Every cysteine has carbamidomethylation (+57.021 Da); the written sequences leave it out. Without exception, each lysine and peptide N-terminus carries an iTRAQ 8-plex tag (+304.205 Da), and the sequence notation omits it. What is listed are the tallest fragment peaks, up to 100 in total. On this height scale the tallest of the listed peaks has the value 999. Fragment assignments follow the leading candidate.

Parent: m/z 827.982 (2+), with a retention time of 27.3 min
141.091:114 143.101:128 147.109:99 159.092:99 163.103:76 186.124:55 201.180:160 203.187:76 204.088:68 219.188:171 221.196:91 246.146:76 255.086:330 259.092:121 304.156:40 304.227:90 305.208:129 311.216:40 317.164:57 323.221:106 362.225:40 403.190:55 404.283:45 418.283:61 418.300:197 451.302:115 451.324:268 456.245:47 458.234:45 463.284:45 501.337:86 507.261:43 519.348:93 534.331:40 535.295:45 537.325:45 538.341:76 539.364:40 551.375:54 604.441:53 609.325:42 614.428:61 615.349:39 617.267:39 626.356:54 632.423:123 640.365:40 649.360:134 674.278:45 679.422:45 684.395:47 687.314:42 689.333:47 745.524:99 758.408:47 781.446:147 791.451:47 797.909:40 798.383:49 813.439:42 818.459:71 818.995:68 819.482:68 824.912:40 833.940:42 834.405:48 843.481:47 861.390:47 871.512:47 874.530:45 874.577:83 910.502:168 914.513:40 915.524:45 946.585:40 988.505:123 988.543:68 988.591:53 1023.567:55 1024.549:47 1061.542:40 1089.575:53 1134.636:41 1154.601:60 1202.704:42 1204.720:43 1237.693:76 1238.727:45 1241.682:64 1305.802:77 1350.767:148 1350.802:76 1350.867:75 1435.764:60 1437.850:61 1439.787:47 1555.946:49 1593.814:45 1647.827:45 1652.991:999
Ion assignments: 451.324 = y1 | 418.300 = b1 | 781.446 = y5 | 632.423 = b3 | 745.524 = b4 | 519.348 = b2 | 501.337 = b2-H2O | 874.577 = b5 | 538.341 = y2 | 1237.693 = y9 | 818.995 = precursor-H2O(2+) | 819.482 = precursor-NH3(2+) | 614.428 = b3-H2O | 1023.567 = y7 | 604.441 = a3 | 988.591 = b7
Peptide call: LTILEGGESK
Certainty: strong, 95%
Mods: only the fixed ones
Chemical formula: C59[13C]14H127N17[15N]2O23
Calculated monoisotopic mass: 1653.9763 Da
Matched intensity: 19%
Backbone bonds with an ion: 8 of 9

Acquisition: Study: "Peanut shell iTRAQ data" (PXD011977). Source organism: Arachis hypogaea. Proteins were cut into peptides with trypsin. Spectra from TripleTOF 5600.